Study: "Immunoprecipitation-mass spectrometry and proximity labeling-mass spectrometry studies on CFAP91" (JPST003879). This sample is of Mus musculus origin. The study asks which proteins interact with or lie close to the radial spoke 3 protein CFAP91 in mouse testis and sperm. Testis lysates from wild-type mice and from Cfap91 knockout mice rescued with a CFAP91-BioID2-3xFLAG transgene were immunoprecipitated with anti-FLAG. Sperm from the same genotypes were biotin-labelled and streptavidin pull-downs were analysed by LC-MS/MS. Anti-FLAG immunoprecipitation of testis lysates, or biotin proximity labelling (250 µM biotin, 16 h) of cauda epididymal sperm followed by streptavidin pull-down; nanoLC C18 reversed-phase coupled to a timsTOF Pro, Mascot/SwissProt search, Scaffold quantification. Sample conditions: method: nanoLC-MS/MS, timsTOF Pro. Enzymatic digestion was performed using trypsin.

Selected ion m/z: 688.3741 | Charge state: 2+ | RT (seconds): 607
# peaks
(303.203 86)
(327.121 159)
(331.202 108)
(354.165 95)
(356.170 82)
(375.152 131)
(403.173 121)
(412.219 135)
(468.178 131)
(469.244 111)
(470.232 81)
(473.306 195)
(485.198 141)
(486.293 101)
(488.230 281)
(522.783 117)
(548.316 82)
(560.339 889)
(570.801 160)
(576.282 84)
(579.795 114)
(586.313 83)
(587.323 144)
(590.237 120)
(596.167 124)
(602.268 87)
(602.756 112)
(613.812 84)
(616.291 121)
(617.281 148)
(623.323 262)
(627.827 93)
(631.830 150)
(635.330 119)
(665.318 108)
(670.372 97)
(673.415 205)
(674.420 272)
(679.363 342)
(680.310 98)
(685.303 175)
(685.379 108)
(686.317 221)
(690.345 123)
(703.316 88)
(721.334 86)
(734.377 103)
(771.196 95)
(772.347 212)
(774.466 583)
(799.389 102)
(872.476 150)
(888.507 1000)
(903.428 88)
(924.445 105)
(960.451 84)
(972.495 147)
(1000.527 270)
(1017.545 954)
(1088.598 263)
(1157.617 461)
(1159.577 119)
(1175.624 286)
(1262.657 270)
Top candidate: ISSAENTISAVVGK, 99%
Elemental formula: C58H102N16O22; Theoretical neutral mass: 1374.7355 Da; Error: -1.3 ppm; Share of listed intensity explained: 59%; Organism: Mus musculus; Residues the ladder does not order: A10-V11, V12-K14
Peak identities: 303.203: y3, 473.306: y5, 560.339: y6, 673.415: y7, 774.466: y8, 888.507: y9, 1017.545: y10, 1088.598: y11, 1175.624: y12, 1262.657: y13, 631.830: y13++, 488.230: b5, 602.268: b6, 703.316: b7, 903.428: b9, 1000.527: y10-NH3, 1157.617: y12-H2O, 579.795: y12-NH3++, 623.323: y13-NH3++, 470.232: b5-H2O, 685.303: b7-H2O, 799.389: b8-NH3, 679.363: parent-H2O++